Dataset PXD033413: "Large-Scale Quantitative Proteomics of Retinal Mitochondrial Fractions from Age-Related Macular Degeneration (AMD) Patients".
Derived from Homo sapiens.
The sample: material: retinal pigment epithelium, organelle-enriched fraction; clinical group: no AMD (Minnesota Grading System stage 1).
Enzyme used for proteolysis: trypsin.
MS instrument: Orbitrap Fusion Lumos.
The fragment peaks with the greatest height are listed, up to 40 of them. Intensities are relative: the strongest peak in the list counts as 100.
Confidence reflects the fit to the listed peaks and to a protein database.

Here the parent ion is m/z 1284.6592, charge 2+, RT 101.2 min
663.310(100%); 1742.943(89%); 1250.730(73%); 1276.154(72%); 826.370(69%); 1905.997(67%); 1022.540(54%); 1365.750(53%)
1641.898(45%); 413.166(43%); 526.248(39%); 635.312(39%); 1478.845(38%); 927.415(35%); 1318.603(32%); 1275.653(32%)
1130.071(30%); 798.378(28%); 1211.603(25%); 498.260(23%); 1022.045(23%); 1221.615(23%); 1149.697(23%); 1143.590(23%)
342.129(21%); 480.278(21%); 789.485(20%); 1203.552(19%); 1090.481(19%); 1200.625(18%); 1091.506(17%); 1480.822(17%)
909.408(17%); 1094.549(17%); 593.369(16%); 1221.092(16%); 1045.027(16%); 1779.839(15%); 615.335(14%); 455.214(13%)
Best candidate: APDELHYTYLDTFGRPVIVAYK
Chance of being right: 99%
Runners-up: none in contention
Modifications: none | Backbone bonds with an ion: 16 of 21 | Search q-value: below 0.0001 | From protein: Dolichyl-diphosphooligosaccharide--protein glycosyltransferase subunit 1 (RPN1, P04843) | Residues: 392-413 | Protein's organism: Homo sapiens | Observed mass: 2567.304 Da
Fragment annotation:
663.310(100%) b6; 1742.943(89%) y15; 1250.730(73%) y11; 1276.154(72%) prec-NH3 2+; 826.370(69%) b7; 1905.997(67%) y16; 1022.540(54%) y17 2+ isotope; 1365.750(53%) y12
1641.898(45%) y14; 413.166(43%) b4; 526.248(39%) b5; 635.312(39%) a6; 1478.845(38%) y13; 927.415(35%) b8; 1318.603(32%) b11; 1275.653(32%) prec-H2O 2+
1130.071(30%) b20 2+; 798.378(28%) a7; 1211.603(25%) b21 2+; 498.260(23%) unassigned; 1022.045(23%) y17 2+; 1221.615(23%) unassigned; 1149.697(23%) y10; 1143.590(23%) unassigned
342.129(21%) internal PDE; 480.278(21%) y4; 789.485(20%) y7; 1203.552(19%) b10; 1090.481(19%) b9; 1200.625(18%) y20 2+; 1091.506(17%) unassigned; 1480.822(17%) unassigned
909.408(17%) b8-H2O; 1094.549(17%) b19 2+; 593.369(16%) y5; 1221.092(16%) unassigned; 1045.027(16%) b18 2+; 1779.839(15%) b15; 615.335(14%) unassigned; 455.214(13%) internal PDEL